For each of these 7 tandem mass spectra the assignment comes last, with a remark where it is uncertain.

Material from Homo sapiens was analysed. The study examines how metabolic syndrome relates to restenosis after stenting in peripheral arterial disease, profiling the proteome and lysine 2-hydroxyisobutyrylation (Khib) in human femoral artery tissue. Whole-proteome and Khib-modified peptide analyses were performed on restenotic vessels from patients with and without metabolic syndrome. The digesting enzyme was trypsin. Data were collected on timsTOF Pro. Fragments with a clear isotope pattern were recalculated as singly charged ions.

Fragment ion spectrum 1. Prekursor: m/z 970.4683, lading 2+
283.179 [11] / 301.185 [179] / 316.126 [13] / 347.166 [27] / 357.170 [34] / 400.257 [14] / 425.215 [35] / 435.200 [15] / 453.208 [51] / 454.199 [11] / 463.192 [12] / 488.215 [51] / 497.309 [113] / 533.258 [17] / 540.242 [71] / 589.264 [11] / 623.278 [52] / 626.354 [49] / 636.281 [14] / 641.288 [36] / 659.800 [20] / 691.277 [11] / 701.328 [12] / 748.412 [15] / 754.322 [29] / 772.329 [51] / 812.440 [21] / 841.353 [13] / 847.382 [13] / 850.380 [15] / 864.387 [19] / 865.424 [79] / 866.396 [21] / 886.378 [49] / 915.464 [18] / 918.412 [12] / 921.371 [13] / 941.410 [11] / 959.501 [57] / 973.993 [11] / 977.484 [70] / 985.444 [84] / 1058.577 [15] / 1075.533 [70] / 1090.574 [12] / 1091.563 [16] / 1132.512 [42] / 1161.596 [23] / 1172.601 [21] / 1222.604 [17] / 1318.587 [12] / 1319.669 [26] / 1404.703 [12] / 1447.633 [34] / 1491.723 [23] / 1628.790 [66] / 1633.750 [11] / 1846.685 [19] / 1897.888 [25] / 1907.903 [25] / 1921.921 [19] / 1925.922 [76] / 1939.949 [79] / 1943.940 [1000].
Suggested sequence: LMNDFSAALNN(deam)FQAVQR
Match confidence: 45%
Close rivals: LMNDFSAALN(deam)NFQAVQR, 35%
Measured neutral mass: 1938.922 Da
Identified fragments (top candidate):
| m/z | ion |
|---|---|
| 1939.949 | precursor |
| 977.484 | y8 |
| 1319.669 | y12 |
| 1161.596 | y10 |
| 748.412 | y6 |
| 850.380 | b8 |
| 1090.574 | y9 |
| 691.277 | b6-NH3 |

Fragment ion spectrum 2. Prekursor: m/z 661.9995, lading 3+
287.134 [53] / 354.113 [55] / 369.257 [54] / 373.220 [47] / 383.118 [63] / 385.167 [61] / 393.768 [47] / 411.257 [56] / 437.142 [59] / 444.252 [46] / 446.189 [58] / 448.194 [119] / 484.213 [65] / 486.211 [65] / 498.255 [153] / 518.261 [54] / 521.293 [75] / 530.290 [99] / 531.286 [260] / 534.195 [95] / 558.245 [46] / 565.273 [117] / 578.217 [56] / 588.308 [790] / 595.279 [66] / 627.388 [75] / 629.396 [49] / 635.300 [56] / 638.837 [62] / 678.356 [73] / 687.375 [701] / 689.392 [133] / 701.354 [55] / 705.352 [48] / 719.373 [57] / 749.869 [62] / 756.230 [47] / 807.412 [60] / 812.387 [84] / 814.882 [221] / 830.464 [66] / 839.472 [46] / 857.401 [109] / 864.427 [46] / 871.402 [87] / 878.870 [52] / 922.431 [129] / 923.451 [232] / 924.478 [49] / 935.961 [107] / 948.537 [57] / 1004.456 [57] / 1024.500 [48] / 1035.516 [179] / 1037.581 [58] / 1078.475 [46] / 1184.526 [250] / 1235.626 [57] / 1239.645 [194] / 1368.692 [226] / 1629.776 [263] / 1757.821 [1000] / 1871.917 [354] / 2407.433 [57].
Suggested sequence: LLEMEEQAAFLVGSATPR with a sodium ion in place of a proton (+21.982 Da) (unlocalised)
Match confidence: 90%
Measured neutral mass: 1982.977 Da
Identified fragments:
| m/z | ion |
|---|---|
| 1757.821 | y16 |
| 588.308 | y6 |
| 687.375 | y7 |
| 531.286 | y5 |
| 1184.526 | b10 |
| 1368.692 | y13 |
| 814.882 | y15++ |
| 935.961 | y17++ |
| 373.220 | y3 |
| 444.252 | y4 |

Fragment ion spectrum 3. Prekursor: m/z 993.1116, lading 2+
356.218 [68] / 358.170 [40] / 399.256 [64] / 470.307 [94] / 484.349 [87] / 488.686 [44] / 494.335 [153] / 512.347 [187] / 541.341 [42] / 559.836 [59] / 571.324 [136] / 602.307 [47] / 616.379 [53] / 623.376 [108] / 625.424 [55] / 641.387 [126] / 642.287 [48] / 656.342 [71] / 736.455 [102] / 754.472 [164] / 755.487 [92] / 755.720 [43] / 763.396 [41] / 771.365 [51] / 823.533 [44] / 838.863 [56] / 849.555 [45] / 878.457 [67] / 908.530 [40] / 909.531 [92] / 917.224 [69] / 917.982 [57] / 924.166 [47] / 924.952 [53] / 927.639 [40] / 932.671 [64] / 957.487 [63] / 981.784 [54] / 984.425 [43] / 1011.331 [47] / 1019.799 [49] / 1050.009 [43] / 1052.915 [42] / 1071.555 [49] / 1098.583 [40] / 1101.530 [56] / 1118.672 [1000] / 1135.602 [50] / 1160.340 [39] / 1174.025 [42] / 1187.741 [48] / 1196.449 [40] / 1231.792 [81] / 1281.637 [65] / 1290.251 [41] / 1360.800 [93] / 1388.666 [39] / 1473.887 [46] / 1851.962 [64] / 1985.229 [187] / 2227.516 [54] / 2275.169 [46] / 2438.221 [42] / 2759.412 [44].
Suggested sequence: ITIALLEIPLTVTHPVVR
Match confidence: 90%
Calculated mass: 1984.2085 Da
Precursor error: +0.1 ppm
Measured neutral mass: 1984.209 Da
Residues the ladder does not order: I1-A4, P9-L10, T11-H14, P15-R18
Identified fragments:
| m/z | ion |
|---|---|
| 1118.672 | y10 |
| 512.347 | b5 |
| 754.472 | b7 |
| 494.335 | b5-H2O |
| 736.455 | b7-H2O |
| 470.307 | y4 |
| 1360.800 | y12 |
| 484.349 | a5 |
| 356.218 | LLE internal |
| 399.256 | b4 |
| 559.836 | y10++ |
| 625.424 | b6 |
| 616.379 | y11++ |
| 1473.887 | y13 |
| 849.555 | b8-H2O |
| 908.530 | y8 |

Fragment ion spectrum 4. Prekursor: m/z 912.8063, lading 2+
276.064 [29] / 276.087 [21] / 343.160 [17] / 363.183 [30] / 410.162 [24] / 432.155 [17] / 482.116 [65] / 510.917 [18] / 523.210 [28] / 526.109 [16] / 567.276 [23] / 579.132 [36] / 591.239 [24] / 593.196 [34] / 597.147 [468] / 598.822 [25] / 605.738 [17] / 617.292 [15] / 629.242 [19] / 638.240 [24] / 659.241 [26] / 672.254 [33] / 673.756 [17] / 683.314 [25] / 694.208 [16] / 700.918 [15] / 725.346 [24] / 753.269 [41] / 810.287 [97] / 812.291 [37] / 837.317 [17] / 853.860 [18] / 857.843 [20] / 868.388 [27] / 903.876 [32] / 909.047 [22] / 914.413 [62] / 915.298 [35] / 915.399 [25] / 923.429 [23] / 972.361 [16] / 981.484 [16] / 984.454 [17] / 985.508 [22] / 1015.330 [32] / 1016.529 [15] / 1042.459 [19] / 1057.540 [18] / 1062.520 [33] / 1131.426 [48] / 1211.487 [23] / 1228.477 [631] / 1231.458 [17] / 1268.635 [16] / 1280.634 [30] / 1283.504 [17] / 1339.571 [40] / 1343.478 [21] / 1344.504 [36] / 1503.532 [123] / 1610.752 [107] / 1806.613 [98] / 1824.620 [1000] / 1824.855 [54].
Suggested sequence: C(cys)VC(cam)DPGYTGDDC(cam)GMR
Match confidence: 85%
Calculated mass: 1823.6041 Da
Precursor error: -3.3 ppm
Measured neutral mass: 1823.598 Da
Residues the ladder does not order: C1-V2, G6-T8, G13-R15
Identified fragments:
| m/z | ion |
|---|---|
| 1824.620 | precursor |
| 1228.477 | y11 |
| 597.147 | b4 |
| 1503.532 | y13 |
| 810.287 | y7 |
| 482.116 | b3 |
| 1131.426 | y10 |
| 753.269 | y6 |
| 579.132 | b4-H2O |
| 672.254 | y12++ |
| 1015.330 | b8 |
| 363.183 | y3 |
| 276.064 | C(cam)D internal |
| 523.210 | y4 |
| 638.240 | y5 |
| 591.239 | PGYTGD internal |
| 1343.478 | y12 |
| 605.738 | y11-H2O++ |
| 694.208 | b5 |

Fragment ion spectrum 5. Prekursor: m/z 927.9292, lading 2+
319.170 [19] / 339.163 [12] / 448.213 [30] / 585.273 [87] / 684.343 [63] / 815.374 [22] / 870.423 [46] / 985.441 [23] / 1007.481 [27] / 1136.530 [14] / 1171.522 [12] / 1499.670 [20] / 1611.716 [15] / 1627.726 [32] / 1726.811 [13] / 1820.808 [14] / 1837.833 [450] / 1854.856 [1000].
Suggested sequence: QVQFSEEHWVHESGR
Match confidence: 99%
Calculated mass: 1853.8445 Da
Precursor error: -0.4 ppm
Measured neutral mass: 1853.844 Da
Residues the ladder does not order: F4-E6, S13-R15
Identified fragments:
| m/z | ion |
|---|---|
| 1854.856 | precursor |
| 585.273 | y5 |
| 684.343 | y6 |
| 870.423 | y7 |
| 1627.726 | y13 |
| 448.213 | y4 |
| 1007.481 | y8 |
| 985.441 | b8 |
| 1499.670 | y12 |
| 319.170 | y3 |
| 1136.530 | y9 |
| 1726.811 | y14 |
| 339.163 | b3-NH3 |
| 1171.522 | b9 |

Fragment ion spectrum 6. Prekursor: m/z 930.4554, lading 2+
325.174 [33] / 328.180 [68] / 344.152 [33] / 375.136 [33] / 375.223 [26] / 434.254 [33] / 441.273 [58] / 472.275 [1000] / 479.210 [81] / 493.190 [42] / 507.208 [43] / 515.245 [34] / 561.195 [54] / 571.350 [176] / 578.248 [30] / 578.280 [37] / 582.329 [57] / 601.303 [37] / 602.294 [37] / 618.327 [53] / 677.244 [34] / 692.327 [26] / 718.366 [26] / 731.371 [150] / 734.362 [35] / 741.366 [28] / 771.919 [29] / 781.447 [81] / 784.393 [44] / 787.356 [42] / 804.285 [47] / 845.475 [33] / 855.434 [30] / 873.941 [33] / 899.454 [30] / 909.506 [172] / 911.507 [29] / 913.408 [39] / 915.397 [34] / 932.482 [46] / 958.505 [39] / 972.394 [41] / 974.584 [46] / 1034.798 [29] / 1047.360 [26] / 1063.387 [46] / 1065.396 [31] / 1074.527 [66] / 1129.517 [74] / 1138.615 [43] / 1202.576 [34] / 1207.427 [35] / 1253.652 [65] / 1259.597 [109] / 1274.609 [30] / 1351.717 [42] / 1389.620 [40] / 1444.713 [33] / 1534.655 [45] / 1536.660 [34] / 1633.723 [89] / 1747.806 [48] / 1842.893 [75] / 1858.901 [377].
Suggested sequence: ILVDC(cam)GEDNLC(cam)VPDLK
Match confidence: 90%
Calculated mass: 1858.8805 Da
Precursor error: +8.5 ppm
Measured neutral mass: 1858.896 Da
Residues the ladder does not order: N9-L10, D14-K16
Identified fragments:
| m/z | ion |
|---|---|
| 472.275 | y4 |
| 571.350 | y5 |
| 731.371 | y6 |
| 1259.597 | y11 |
| 1633.723 | y14 |
| 1129.517 | b10 |
| 441.273 | b4 |
| 1534.655 | y13 |
| 787.356 | b7 |
| 958.505 | y8 |
| 601.303 | b5 |
| 1202.576 | y10 |
| 375.136 | VDC(cam) internal |
| 375.223 | y3 |

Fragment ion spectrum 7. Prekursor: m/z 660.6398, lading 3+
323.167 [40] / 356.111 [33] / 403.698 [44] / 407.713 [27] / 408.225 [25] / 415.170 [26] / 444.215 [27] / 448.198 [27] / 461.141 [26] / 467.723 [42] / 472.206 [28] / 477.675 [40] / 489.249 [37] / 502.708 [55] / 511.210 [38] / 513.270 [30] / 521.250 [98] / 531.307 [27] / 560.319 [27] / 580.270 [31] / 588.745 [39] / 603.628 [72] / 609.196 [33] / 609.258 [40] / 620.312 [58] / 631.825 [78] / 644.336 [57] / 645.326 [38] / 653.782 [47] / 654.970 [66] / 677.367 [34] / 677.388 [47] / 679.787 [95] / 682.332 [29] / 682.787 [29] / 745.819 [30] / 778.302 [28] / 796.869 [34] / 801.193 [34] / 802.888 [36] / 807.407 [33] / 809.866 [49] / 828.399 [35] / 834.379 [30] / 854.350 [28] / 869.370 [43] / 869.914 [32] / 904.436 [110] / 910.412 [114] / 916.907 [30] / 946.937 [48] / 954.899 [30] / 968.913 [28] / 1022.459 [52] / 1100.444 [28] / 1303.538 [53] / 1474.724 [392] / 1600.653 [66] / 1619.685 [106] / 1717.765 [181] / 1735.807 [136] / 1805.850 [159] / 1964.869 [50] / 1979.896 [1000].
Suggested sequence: SSAMEPDREYHFGQAVR
Match confidence: 75%
Measured neutral mass: 1978.898 Da
Identified fragments:
| m/z | ion |
|---|---|
| 1979.896 | precursor |
| 1474.724 | y12 |
| 1717.765 | y14-NH3 |
| 1805.850 | y15 |
| 631.825 | y10++ |
| 654.970 | precursor-NH3+++ |
| 1303.538 | b11 |
| 946.937 | y16++ |
| 489.249 | y8++ |
| 677.367 | y6 |
| 745.819 | b13-NH3++ |
| 513.270 | y5-NH3 |
| 407.713 | y7++ |
| 448.198 | YHF internal |